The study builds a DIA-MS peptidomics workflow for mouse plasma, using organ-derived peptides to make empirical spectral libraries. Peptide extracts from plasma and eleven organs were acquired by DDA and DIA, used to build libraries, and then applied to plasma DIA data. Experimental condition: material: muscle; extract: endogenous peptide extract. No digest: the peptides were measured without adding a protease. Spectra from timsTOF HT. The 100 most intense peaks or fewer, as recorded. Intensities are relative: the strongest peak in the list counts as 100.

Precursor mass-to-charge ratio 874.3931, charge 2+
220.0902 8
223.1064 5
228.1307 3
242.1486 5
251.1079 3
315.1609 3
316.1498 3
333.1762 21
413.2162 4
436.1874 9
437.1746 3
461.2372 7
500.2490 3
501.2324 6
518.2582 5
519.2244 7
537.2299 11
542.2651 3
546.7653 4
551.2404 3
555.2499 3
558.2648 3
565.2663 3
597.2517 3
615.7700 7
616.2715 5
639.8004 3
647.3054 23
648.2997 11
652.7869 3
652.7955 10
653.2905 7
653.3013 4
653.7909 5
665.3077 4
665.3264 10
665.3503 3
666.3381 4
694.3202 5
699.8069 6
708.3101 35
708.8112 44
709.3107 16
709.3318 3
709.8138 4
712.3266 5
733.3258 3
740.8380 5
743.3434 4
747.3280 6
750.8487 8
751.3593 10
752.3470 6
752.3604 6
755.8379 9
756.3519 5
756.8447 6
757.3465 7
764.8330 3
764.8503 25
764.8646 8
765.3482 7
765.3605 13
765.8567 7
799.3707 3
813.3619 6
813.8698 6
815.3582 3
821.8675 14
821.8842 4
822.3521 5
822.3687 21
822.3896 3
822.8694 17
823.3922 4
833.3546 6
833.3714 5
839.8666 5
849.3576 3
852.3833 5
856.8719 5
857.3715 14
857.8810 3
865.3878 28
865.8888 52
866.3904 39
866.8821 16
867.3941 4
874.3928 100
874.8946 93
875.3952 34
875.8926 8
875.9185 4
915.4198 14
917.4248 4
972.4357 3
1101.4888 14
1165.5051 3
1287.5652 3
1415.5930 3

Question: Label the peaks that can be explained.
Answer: y2 +NS (220.0902), y3 +L (333.1762), y4 +Q (461.2372), y5 +G (518.2582), y6 +E (647.3054), y8 +GE (833.3714), b2 +SY (251.1079), b4 +GQ (436.1874), b5 +T (537.2299), b6 +K (665.3264), b7 +S (752.3470), b8 +Y (915.4198), b9 +G (972.4357), b10 +E (1101.4888), b10++ (551.2404), b11++ +E (615.7700), b12 +G (1287.5652), b13 +Q (1415.5930), b13++ (708.3101), b14++ +L (764.8503), b15++ +N (821.8675), y3-H2O (315.1609), y3-NH3 (316.1498), y5-H2O (500.2490), y5-NH3 (501.2324), y8-H2O (815.3582), y13-NH3++ (712.3266), y14-NH3++ (740.8380), y15-NH3++ (822.3687), b5-H2O (519.2244), b6-NH3 (648.2997), b13-NH3++ (699.8069), b14-H2O++ (755.8379), b14-NH3++ (756.3519), b15-NH3++ (813.3619), a2 (223.1064), prec-H2O++ (865.3878), prec-NH3++ (865.8888), prec++ (874.3928), QL internal (242.1486), GQLN internal (413.2162), b11++ 13C (616.2715), b13++ 13C (708.8112), b13++ 13C2 (709.3107), b13++ 13C3 (709.8138), b14++ 13C (765.3482), b14++ 13C2 (765.8567), b15-NH3++ 13C (813.8698), y15-NH3++ 13C (822.8694), prec-NH3++ 13C (866.3904), prec++ 13C (874.8946), prec++ 13C2 (875.3952), prec++ 13C3 (875.8926)

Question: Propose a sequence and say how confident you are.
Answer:
* SYGQTKSYGEEGQLNS (prob. 99%)